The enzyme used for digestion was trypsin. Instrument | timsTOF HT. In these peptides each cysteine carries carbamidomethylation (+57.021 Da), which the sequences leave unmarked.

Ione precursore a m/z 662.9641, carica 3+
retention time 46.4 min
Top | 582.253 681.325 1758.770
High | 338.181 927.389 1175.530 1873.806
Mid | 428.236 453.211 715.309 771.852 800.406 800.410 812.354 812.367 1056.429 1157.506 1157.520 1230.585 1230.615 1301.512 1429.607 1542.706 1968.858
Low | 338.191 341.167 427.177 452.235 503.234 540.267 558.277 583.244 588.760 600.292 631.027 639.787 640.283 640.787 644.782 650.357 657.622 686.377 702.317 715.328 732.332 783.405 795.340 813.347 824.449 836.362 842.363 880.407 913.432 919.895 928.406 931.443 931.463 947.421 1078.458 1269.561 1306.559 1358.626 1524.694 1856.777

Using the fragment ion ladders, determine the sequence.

Given a precursor m/z of 662.9641 and a charge of 3+, the neutral mass equals 1985.870 Da.

y ladder as read from the C-terminus, with water plus a proton (19.018) as the base:
y2 338.181: +319.163 = a gap that may be R + Y (this step gives no order)
y3 453.211: +115.030 = D
y4 582.253: +129.042 = E
y5 681.325: +99.072 = V
y6 812.367: +131.042 = M
y7 927.389: +115.022 = D
y8 1056.429: +129.040 = tentatively E
y10 1301.512: +245.083 = a gap that may be M + N (this step gives no order)
y11 1429.607: +128.095 = K
y12 1542.706: +113.099 = L/I
y14 1758.770: +216.064 = a gap that may be D + T, or E + S (this step gives no order)
y15 1873.806: +115.036 = D
Last y -> MH+ (whole peptide): 113.07 = L/I

b ladder as read from the N-terminus, with a proton (1.007) as the base:
b(n) 558.277: +557.270 = a gap, not read here
b(n) 686.377: +128.100 = K
b(n) 800.410: +114.033 = N
b(n) 931.463: +131.053 = M
b(n) 1175.530: +244.067 = a gap that may be D + E (this step gives no order)
b(n) 1306.559: +131.029 = M

These steps get as far as LD<gap 216.064>LKNM<gap 129.040>DMVED<gap 319.163>, leaving the gaps open. Leu and Ile weigh the same, so both are written L.

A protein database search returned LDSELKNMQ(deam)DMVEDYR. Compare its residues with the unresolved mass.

216.064: SE, 216.075 by calculation
129.040: Q(deam), 129.043 by calculation
319.163: YR, 319.164 by calculation
Total: 1985.871 Da calculated, 1985.870 Da from the precursor.

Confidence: 99%
Assignments: {"338.181": "y2", "341.167": "y5^2+", "427.177": "b4-H2O", "453.211": "y3", "540.267": "b5-H2O", "558.277": "b5", "582.253": "y4", "644.782": "b11-H2O^2+", "681.325": "y5", "686.377": "b6", "715.309": "y11^2+", "771.852": "y12^2+", "795.340": "y6-NH3", "800.410": "b7", "812.367": "y6", "836.362": "y13^2+", "913.432": "b8-H2O", "927.389": "y7", "928.406": "y15-H2O^2+", "931.463": "b8", "1056.429": "y8", "1157.520": "b10-H2O", "1175.530": "b10", "1301.512": "y10", "1306.559": "b11", "1429.607": "y11", "1524.694": "y12-H2O", "1542.706": "y12", "1758.770": "y14", "1856.777": "y15-NH3", "1873.806": "y15"}